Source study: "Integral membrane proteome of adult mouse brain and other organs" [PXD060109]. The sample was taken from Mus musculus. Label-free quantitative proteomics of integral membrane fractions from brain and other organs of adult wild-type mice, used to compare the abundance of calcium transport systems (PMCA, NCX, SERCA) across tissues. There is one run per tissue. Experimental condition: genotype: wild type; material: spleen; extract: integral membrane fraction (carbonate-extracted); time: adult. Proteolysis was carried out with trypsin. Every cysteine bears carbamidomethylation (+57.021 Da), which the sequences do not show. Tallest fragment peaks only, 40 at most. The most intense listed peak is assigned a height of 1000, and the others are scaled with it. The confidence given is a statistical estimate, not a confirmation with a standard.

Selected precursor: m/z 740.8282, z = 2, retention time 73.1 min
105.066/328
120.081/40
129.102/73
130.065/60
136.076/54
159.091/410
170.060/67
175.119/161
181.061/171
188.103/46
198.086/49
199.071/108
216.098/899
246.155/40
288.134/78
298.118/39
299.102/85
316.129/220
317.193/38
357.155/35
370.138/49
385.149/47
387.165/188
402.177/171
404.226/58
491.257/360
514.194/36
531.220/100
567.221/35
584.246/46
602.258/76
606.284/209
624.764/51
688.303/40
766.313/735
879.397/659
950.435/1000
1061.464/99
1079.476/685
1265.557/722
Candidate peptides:
#1 SQWEALCDSSAAR (confidence 99%)
PTMs: only the fixed ones
Calculated monoisotopic mass: 1479.6412 Da
Precursor error: +0.4 ppm
Explained intensity: 88%
Backbone bonds with an ion: 11 of 12
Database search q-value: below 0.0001
Protein: T-cell surface glycoprotein CD5 (Cd5, P13379)
Organism: Mus musculus
Observed mass: 1479.642 Da
Residues whose order the peaks leave open: S1-Q2
Fragment assignments: Imm-W (159.09); y1 (175.12); a2 (188.10); b2-18 (198.09); b2-17 (199.07); b2 (216.10); y2 (246.16); internal-WE-28 (288.13); internal-WE-18 (298.12); internal-WE (316.13); y3 (317.19); b3-17 (385.15); internal-WEA (387.17); b3 (402.18); y4 (404.23); y5 (491.26); b4-17 (514.19); b4 (531.22); b5-18 (584.25); b5 (602.26); y6 (606.28); y11-17^2+ (624.76); y12-18^2+ (688.30); y7 (766.31); y8 (879.40); y9 (950.44); y10-18 (1061.46); y10 (1079.48); y11 (1265.56)